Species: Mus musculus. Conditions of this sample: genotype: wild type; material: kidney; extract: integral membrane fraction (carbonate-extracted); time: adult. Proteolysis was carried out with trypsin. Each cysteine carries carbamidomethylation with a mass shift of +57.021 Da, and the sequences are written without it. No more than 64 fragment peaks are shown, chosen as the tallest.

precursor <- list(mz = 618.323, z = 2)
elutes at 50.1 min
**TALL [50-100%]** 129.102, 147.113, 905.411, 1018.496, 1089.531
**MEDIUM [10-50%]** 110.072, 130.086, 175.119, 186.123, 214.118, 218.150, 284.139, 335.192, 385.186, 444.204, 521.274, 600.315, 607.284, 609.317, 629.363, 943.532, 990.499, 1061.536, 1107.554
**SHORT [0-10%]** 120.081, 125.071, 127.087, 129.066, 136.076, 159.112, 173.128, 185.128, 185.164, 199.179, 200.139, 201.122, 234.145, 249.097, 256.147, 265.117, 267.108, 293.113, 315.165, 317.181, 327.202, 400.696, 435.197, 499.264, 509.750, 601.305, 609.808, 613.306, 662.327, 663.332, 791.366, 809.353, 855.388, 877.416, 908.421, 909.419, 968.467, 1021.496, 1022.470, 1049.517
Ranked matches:
  (fo)-YTGTRPSNLAK, probable
Modifications: formylation on the N-terminus | Explained intensity: 62% | Bonds covered: 6 of 10 | Precursor neutral mass: 1234.631 Da | Order not shown by the fragments: Y1-T2, G3-R5, P6-S7
Peak annotations: 129.102: y1-H2O; 130.086: y1-NH3; 136.076: immonium Y; 147.113: y1; 185.128: LA internal; 200.139: y2-H2O; 201.122: y2-NH3; 218.150: y2; 265.117: a2; 293.113: b2; 315.165: SNL internal; 444.204: b8-H2O 2+; 509.750: b9 2+; 607.284: b5; 609.317: precursor-H2O 2+; 609.808: precursor-NH3 2+; 629.363: y6; 791.366: b7; 877.416: a8; 905.411: b8; 943.532: y9; 990.499: a9; 1018.496: b9; 1061.536: a10; 1089.531: b10